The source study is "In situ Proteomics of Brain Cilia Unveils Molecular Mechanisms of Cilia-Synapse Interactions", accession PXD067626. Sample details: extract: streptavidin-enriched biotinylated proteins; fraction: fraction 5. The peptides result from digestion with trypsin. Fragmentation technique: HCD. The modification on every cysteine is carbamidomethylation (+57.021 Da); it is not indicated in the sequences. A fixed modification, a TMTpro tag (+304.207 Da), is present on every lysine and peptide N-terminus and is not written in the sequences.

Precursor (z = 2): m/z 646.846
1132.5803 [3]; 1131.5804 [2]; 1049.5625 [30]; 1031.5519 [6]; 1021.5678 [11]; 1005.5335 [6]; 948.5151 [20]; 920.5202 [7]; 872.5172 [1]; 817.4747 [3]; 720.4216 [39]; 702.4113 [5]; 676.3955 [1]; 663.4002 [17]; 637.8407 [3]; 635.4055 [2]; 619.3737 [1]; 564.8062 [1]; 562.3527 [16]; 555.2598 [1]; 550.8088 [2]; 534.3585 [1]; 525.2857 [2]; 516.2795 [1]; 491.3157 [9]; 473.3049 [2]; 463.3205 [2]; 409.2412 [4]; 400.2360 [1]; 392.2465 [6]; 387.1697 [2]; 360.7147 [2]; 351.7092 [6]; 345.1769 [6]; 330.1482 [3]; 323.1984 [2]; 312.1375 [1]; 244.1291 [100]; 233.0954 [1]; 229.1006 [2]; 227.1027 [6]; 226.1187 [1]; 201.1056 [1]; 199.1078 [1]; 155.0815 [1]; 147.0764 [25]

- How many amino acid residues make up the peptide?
  Its length is 10 residues.

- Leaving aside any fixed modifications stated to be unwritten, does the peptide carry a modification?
  No, there is none to report.

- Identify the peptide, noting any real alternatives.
  SVATGPMTPQ [0.99]

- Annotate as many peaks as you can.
  244.1291: y2
720.4216: b5
1049.5625: b8
147.0764: y1
948.5151: b7
663.4002: b4
562.3527: b3
1021.5678: a8
491.3157: b2
920.5202: a7
227.1027: y2-17
392.2465: b1
1031.5519: b8-18
345.1769: y3
702.4113: b5-18
637.8407: parent-18(2+)
330.1482: int. PMT
817.4747: b6
463.3205: a2
473.3049: b2-18
387.1697: int. TGPM
635.4055: a4
229.1006: int. PM
312.1375: int. PMT-18
199.1078: int. TP
534.3585: a3
555.2598: y5-18
201.1056: int. PM-28
233.0954: int. MT
155.0815: int. GP
226.1187: y2-18

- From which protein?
  G protein-regulated inducer of neurite outgrowth 1 (Gprin1, Q3UNH4), residues 788 to 797.

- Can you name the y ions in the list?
  y1, y2 and y3.